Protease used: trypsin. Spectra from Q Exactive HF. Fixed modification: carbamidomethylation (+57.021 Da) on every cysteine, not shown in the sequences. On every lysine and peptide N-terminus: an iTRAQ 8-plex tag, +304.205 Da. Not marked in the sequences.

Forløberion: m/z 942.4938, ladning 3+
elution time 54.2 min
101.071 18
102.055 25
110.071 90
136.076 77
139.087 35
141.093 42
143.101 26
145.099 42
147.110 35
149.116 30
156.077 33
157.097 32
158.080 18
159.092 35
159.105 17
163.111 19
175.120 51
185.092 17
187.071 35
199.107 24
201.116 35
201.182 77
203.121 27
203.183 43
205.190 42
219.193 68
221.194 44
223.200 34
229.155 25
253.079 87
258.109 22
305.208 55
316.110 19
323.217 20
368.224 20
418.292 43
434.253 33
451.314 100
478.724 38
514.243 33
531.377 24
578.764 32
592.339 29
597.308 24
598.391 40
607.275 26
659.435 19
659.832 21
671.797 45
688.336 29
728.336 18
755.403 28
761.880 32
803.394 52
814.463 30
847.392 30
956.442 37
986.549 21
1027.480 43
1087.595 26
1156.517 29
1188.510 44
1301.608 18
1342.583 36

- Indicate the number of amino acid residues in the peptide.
  A total of 20 residues.

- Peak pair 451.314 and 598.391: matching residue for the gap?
  Observed difference: 147.077. Matching residue: phenylalanine (F). Residue mass: 147.068.

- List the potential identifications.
  EYCQAAEGELVAITTATDFK (0.99)

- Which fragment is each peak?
  451.314: y1
136.076: imm Y
1027.480: b6
598.391: y2
956.442: b5
1342.583: b9
434.253: b1
814.463: y4
592.339: y8-NH3^2
1156.517: b7
1087.595: y7
102.055: imm E
597.308: b2
258.109: internal-AEG
986.549: y6
101.071: imm Q

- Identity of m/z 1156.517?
  The ion b7 gives the peak at m/z 1156.517; it corresponds to the first 7 residues (EYCQAAE), charge 1+.

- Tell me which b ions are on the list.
  b1, b2, b5, b6, b7 and b9.